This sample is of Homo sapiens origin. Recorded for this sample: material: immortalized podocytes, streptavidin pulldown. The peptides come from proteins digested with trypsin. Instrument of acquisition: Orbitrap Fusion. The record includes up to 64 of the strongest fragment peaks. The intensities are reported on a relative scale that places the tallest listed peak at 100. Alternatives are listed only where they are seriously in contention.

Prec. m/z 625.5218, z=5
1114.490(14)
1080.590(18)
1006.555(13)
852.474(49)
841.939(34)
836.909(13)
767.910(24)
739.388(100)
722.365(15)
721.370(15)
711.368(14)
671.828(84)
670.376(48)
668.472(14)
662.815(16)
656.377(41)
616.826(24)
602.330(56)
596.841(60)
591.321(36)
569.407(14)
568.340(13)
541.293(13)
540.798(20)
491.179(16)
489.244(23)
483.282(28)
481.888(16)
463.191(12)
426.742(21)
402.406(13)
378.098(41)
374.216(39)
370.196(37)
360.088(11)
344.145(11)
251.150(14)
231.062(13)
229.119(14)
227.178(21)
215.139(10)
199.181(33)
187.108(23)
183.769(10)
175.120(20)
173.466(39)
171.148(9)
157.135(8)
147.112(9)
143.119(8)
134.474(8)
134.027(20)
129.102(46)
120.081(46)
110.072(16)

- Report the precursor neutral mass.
  The neutral mass is 3122.573 Da, from (m/z − 1.00728) × 5.

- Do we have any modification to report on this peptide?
  Yes, specifically carboxymethylation on C17.

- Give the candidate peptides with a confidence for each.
  KTLLIVSHDQGFLDDVC[Carboxymethyl]TDIIHLDAQR, near certain

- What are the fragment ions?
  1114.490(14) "unknown"
1080.590(18) "y9"
1006.555(13) "unknown"
852.474(49) "y7"
841.939(34) "b15++"
836.909(13) "unknown"
767.910(24) "unknown"
739.388(100) "y6"
722.365(15) "y6-NH3"
721.370(15) "y12++"
711.368(14) "unknown"
671.828(84) "y11++"
670.376(48) "b12++"
668.472(14) "b6"
662.815(16) "y11-H2O++"
656.377(41) "unknown"
616.826(24) "unknown"
602.330(56) "y5"
596.841(60) "b11++"
591.321(36) "y10++"
569.407(14) "b5"
568.340(13) "unknown"
541.293(13) "unknown"
540.798(20) "y9++"
491.179(16) "unknown"
489.244(23) "y4"
483.282(28) "y8++"
481.888(16) "unknown"
463.191(12) "unknown"
426.742(21) "y7++"
402.406(13) "unknown"
378.098(41) "internal C[Carboxymethyl]TD"
374.216(39) "y3"
370.196(37) "y6++"
360.088(11) "internal C[Carboxymethyl]TD-H2O"
344.145(11) "internal LDD"
251.150(14) "internal IH"
231.062(13) "internal DD"
229.119(14) "internal LD"
227.178(21) "internal LL"
215.139(10) "internal TL"
199.181(33) "internal LL-CO"
187.108(23) "internal VS"
183.769(10) "unknown"
175.120(20) "y1"
173.466(39) "unknown"
171.148(9) "unknown"
157.135(8) "unknown"
147.112(9) "unknown"
143.119(8) "unknown"
134.474(8) "unknown"
134.027(20) "unknown"
129.102(46) "unknown"
120.081(46) "Imm-F"
110.072(16) "Imm-H"

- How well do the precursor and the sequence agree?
  The theoretical value, m/z 625.5214, yields a relative error of +0.6 ppm.